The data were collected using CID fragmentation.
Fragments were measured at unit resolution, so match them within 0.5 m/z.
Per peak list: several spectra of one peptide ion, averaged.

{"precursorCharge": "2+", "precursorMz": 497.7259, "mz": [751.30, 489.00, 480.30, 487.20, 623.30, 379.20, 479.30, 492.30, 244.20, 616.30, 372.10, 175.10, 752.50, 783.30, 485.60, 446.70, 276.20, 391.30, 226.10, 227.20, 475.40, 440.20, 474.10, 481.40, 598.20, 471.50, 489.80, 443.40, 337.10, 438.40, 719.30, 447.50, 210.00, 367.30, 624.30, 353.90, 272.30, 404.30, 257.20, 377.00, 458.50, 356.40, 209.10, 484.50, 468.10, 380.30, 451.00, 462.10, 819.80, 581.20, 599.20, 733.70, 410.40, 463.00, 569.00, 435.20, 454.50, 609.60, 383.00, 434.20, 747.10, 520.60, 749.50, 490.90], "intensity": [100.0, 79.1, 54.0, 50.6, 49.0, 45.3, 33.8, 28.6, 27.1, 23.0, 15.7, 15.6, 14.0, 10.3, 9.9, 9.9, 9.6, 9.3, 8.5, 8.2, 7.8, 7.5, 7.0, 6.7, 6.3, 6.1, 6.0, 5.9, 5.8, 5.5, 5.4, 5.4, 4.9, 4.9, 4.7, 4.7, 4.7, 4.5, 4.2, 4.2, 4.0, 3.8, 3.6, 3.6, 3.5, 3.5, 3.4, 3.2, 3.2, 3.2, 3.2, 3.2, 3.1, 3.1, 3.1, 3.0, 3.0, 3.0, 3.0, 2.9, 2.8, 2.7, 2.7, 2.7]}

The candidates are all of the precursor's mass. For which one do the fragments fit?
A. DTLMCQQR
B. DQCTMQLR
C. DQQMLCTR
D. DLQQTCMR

C (DQQMLCTR). Matched b and y fragment ions: 2 for A, 4 for B, 11 for C and 3 for D.

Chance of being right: 99%
Marked peaks:
175.10  y1
276.20  y2
379.20  y3
492.30  y4
623.30  y5
751.30  y6
244.20  b2
372.10  b3
616.30  b5
719.30  b6
226.10  b2-H2O
598.20  b5-H2O
489.00  p-H2O^2+
380.30  y3 isotope
624.30  y5 isotope